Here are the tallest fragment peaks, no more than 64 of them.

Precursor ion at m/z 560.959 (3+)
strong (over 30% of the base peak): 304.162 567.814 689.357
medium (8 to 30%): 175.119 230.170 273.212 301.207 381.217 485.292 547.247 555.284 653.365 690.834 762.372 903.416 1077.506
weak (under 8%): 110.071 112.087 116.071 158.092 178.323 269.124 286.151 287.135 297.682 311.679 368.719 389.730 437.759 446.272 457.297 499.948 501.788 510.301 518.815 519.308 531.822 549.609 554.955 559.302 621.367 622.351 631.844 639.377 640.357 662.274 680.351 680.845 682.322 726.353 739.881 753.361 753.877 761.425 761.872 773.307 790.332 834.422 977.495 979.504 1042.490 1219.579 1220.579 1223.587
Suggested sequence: (+229.16)-APSHRLQDQDER (0.99)
Modifications: a TMT 6/10/11-plex tag on the N-terminus | Explained intensity: 81% | Organism: Mus musculus | Neutral mass: 1679.855 Da
Labelled peaks: b10++ 689.357, y2 304.162, b8++ 567.814, y1 175.119, b1 301.207, b5-NH3++ 381.217, y4 547.247, whole tag 230.170, precursor-NH3+++ 555.284, y7 903.416, y11++ 690.834, b3 485.292, a1 273.212, b11++ 753.877, b10-NH3++ 680.845, b5++ 389.730, y6 790.332, b9++ 631.844, Imm-H 110.071, b8-NH3++ 559.302, y2-NH3 287.135, y2-H2O 286.151, y5 662.274, b7++ 510.301, b6-NH3++ 437.759, y11-NH3++ 682.322, y8-NH3 1042.490, y1-NH3 158.092, precursor-H2O+++ 554.955, b4 622.351, b4++ 311.679, b10-H2O++ 680.351, b6++ 446.272, b5-NH3 761.425, y6-NH3 773.307, b7-NH3++ 501.788, Imm-R-NH3 112.087, a3 457.297

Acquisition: Sample origin: Mus musculus. Cleaved with trypsin. Note that the instrument was Orbitrap Fusion Lumos.